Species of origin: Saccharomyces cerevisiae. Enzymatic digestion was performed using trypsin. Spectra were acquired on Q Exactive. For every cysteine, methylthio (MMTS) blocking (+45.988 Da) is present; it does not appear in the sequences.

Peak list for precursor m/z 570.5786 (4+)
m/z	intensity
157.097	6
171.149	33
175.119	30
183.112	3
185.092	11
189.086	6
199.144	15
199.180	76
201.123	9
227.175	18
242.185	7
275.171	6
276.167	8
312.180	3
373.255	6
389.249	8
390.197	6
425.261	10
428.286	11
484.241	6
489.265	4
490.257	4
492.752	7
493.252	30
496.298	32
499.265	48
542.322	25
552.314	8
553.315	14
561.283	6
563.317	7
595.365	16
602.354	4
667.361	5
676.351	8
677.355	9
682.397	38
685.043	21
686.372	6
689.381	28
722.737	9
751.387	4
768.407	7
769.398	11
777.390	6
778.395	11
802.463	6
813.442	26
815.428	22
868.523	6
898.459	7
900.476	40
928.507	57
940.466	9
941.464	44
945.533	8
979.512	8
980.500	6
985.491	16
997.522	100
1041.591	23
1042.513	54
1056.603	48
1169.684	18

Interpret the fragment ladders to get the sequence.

The precursor is at m/z 570.5786, its charge is 4+, and its neutral mass is 2278.285 Da.

y ions read from the C-terminal end; the starting point is water plus a proton (19.018):
y1 175.119: +156.101 = R
y2 312.180: +137.061 = H
y3 425.261: +113.081 = L/I
y4 496.298: +71.037 = A
y5 595.365: +99.067 = V
y6 682.397: +87.032 = S
y7 813.442: +131.045 = M
y8 900.476: +87.034 = S
y9 997.522: +97.046 = P
Difference between MH+ and the last y ion: 1281.77 = a stretch of undetermined residues

b series, read from the N-terminus, starting from a proton (1.007):
b2 227.175: +226.168 = possibly L/I + L/I
b 928.507: +701.332 = a stretch of undetermined residues
b 1041.591: +113.084 = L/I

The complement of y 997.522 lies 241.19 from b 1041.591: a gap, perhaps K + L/I

Putting the steps together: (226.168 Da)(701.332 Da)L(241.19 Da)PSMSVALHR. This is not a full sequence. Any L could be I.

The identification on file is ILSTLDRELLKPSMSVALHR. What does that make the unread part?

Gap 226.168 -> IL (226.168)
Gap 701.332 -> STLDRE (701.334)
Gap 241.19 -> LK (241.179)
Its calculated mass is 2278.283 Da, and the precursor gives 2278.285.

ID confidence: 99%
Annotated peaks:
  175.119 y1
  312.180 y2
  425.261 y3
  496.298 y4
  595.365 y5
  682.397 y6
  813.442 y7
  900.476 y8
  997.522 y9
  499.265 y9 2+
  563.317 y10 2+
  685.043 y18 3+
  722.737 y19 3+
  227.175 b2
  928.507 b8
  1041.591 b9
  979.512 y9-H2O
  980.500 y9-NH3
  490.257 y9-H2O 2+
  199.180 a2
  157.097 PS-CO internal
  183.112 LS-H2O internal
  185.092 PS internal
  189.086 ST internal
  201.123 LS internal
  242.185 LK internal